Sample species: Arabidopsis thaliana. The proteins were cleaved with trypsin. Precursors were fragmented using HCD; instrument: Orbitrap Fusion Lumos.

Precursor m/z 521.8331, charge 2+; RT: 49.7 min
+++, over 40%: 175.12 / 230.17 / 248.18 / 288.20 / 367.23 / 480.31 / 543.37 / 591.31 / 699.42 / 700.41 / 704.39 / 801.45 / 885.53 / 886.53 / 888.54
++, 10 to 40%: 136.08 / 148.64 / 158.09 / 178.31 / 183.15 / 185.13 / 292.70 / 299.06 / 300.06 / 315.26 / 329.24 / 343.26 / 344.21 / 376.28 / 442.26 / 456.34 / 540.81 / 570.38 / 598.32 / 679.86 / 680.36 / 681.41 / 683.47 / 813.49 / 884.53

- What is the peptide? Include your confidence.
  [TMT6plex]-IINLQGR (fairly confident) or [TMT6plex]-LLNLQGR (doubtful)
I/L variants: identical fragment masses.

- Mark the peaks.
  - y_1 +R, 175.12
- y_6, 700.41
- b_1 +[TMT6plex]-I, 343.26
- b_2 +I, 456.34
- b_3 +N, 570.38
- b_4 +L, 683.47
- y_1-NH3, 158.09
- a_1, 315.26
- cleaved tag, 230.17

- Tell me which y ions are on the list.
  y1 and y6.

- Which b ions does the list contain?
  b1, b2, b3 and b4.